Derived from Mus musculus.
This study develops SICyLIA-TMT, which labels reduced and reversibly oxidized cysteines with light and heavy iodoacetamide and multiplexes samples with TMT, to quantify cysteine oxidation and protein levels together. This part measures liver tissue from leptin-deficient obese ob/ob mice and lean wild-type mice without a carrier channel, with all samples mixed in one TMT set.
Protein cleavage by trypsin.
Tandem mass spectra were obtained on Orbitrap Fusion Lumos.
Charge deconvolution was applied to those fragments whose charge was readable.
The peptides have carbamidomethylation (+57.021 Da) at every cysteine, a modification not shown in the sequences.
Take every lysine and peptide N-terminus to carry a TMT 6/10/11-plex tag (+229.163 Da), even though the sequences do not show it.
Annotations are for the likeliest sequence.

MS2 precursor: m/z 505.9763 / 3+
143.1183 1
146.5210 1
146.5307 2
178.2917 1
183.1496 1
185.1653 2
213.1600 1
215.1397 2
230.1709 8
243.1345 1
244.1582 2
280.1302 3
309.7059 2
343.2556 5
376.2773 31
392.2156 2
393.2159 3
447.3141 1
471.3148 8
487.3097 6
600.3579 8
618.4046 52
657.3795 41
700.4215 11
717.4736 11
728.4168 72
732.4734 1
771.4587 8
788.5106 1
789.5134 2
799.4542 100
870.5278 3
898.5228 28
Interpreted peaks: b6 (799.4542), b5 (728.4168), y3 (618.4046), b4 (657.3795), y1 (376.2773), b7 (898.5228), a5 (700.4215), y4 (717.4736), a6 (771.4587), b2 (471.3148), intact tag (230.1709), b3 (600.3579), y2-18 (487.3097), b1 (343.2556), a7 (870.5278), VL-28 internal (185.1653), LE-28 internal (215.1397), y3^2 (309.7059), y2-18^2 (244.1582), y5 (788.5106), LE internal (243.1345), VL internal (213.1600)
Hits:
- IQEGAAVLEK: 0.99
Calculated monoisotopic mass: 1514.9074 Da | Precursor error: -0.2 ppm | Protein match: ADP-ribosylation factor (Arf4, Q9DD04) | Residues: 100-109 | Order taken from the database: L8-E9